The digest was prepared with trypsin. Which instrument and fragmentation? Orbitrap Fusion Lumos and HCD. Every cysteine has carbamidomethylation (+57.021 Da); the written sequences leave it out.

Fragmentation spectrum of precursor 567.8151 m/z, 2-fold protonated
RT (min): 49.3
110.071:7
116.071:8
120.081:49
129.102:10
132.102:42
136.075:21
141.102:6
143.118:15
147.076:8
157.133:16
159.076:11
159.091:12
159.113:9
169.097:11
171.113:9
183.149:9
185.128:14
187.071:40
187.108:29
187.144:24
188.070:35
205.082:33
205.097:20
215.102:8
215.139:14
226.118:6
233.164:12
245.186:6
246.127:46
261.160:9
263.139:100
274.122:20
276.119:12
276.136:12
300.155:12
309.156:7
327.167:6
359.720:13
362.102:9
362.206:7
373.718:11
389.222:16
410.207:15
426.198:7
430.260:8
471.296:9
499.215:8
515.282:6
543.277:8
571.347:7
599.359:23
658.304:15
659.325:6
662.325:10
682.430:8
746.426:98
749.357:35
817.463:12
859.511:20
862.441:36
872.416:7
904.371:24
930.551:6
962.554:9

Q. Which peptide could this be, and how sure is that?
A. M(ox)KLPIFIADA [99%]

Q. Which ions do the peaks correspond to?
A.
mz,ion
120.08,immonium F
187.07,y2-H2O
205.08,y2
276.12,y3
276.14,b2
300.16,int. IAD
373.72,b6 2+
389.22,b3
430.26,b7 2+
471.30,int. LPIF
599.36,b5
682.43,b6-CH4SO
746.43,b6
859.51,b7
930.55,b8

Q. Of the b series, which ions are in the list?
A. b2, b3, b5, b6, b7 and b8.

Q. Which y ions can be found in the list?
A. y2 and y3.